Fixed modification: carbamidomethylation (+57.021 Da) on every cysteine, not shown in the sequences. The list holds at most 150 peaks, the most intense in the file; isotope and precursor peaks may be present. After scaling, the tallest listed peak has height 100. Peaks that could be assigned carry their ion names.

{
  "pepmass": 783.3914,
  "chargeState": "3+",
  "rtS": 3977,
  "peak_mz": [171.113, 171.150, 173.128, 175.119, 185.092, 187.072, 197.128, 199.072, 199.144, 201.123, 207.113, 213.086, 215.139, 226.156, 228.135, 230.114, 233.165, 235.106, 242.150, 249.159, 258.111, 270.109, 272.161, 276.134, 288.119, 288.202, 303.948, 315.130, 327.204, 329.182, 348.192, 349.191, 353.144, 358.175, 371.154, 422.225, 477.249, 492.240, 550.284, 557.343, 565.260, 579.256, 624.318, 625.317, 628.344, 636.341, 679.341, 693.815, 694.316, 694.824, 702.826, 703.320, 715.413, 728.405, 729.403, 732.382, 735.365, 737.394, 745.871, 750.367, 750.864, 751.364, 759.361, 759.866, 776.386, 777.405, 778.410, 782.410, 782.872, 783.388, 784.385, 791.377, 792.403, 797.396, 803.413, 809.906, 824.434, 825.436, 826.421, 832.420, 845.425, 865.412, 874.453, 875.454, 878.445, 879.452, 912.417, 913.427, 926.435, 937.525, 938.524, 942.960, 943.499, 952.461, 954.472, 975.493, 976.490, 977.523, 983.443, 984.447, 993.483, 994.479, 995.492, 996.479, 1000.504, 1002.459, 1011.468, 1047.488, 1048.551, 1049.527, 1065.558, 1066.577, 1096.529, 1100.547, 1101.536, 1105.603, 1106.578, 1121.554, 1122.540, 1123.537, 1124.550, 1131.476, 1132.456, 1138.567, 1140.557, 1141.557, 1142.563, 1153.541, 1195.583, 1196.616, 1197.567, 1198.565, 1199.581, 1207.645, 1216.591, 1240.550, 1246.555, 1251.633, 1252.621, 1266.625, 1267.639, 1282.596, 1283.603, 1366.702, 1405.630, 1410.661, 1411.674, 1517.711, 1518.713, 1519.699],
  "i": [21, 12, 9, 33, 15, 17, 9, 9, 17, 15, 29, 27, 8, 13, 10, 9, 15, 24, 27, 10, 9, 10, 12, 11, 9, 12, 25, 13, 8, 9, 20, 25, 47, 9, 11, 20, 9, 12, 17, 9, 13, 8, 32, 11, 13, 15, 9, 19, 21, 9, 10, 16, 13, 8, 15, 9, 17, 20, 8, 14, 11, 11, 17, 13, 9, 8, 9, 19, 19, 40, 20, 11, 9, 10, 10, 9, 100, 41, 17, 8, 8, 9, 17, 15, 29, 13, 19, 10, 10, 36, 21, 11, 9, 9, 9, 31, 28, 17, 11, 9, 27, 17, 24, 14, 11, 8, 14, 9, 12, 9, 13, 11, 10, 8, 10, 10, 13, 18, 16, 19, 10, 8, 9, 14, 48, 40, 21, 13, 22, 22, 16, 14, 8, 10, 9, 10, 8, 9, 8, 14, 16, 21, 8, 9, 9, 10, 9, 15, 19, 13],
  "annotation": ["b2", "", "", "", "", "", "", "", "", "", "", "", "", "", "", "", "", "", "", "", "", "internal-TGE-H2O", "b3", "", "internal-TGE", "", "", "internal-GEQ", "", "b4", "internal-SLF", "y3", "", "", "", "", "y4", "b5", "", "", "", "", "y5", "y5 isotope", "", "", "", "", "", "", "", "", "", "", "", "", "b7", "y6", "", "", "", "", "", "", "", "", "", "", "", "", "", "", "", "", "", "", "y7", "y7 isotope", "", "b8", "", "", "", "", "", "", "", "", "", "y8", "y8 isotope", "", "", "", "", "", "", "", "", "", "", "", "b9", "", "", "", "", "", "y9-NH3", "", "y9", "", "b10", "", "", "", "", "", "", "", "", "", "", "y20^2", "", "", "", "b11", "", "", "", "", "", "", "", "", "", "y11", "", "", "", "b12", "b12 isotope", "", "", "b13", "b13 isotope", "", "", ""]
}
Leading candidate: AVTGYKDPYTGEQISLFQAMK selected as M+1
Certainty: strong
Mods: none; Monoisotopic mass: 2346.1566 Da; Bond coverage: 17 of 20; Species: Mus musculus; Stretches of unproven order: K6-D7, A19-K21

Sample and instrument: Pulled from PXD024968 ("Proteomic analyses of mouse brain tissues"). The material is from Mus musculus. Proteolysis: trypsin. For these measurements the instrument was Q Exactive HF and fragmentation was done by HCD.